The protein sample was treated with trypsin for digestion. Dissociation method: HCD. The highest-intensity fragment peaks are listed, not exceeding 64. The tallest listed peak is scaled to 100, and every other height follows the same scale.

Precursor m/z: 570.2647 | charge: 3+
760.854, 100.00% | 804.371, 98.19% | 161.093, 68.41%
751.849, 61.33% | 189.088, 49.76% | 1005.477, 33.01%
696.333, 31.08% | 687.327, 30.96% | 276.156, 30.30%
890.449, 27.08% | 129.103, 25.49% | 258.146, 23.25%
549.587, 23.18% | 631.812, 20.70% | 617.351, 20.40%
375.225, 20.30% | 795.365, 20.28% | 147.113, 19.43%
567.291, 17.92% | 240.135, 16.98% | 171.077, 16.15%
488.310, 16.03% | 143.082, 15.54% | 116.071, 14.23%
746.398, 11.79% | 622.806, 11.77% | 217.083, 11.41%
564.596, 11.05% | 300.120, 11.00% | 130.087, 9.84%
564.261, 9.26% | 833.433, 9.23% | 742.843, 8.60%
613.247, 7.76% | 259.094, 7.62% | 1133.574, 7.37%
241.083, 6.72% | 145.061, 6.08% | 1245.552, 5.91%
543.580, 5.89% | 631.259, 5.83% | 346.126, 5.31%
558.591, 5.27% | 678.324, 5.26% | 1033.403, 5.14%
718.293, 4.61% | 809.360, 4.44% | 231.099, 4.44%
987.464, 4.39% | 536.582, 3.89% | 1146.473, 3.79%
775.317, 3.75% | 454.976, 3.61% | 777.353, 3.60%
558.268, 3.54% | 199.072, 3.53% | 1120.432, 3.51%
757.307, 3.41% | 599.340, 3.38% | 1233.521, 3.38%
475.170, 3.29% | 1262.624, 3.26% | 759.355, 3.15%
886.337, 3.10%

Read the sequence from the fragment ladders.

Since the precursor at m/z 570.2647 has charge 3+, its neutral mass is 1707.772 Da.

y ladder, starting at 19.018 for water plus a proton, read from the C-terminus:
y1 147.113: +128.095 = K
y2 276.156: +129.043 = E
y3 375.225: +99.069 = V
y4 488.310: +113.085 = L/I
y5 617.351: +129.041 = E
y6 746.398: +129.047 = E
y7 833.433: +87.035 = S
y8 890.449: +57.016 = G
y9 1005.477: +115.028 = possibly D
y10 1133.574: +128.097 = K
y11 1262.624: +129.050 = E
Going from the last y ion to the whole peptide (MH+): 446.16 = a stretch that the mass alone does not identify

Partial sequence: (446.16 Da)EK(115.028 Da)GSEELVEK. Leu and Ile weigh the same, so both are written L.

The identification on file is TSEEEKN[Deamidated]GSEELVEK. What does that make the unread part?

446.16 = TSEE (calculated 446.165)
115.028 = N[Deamidated] (calculated 115.027)
Its calculated mass is 1707.769 Da, and the precursor gives 1707.772.

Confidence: 99%
Interpreted peaks:
129.103  y1-H2O+
130.087  y1-NH3+
145.061  internal GS
147.113  y1+
161.093  a2+
171.077  b2-H2O+
189.088  b2+
199.072  internal SE-H2O
217.083  internal SE
231.099  internal EE-CO
241.083  internal EE-H2O
258.146  y2-H2O+
259.094  internal EE
276.156  y2+
300.120  b3-H2O+
346.126  internal SEE
375.225  y3+
475.170  internal SEEE
488.310  y4+
536.582  y14+++
564.261  parent-H2O+++
564.596  parent-NH3+++
567.291  y10++
599.340  y5-H2O+
617.351  y5+
622.806  y11-H2O++
631.812  y11++
687.327  y12-H2O++
696.333  y12++
746.398  y6+
751.849  y13-H2O++
760.854  y13++
795.365  y14-H2O++
804.371  y14++
833.433  y7+
890.449  y8+
987.464  y9-H2O+
1005.477  y9+
1133.574  y10+
1262.624  y11+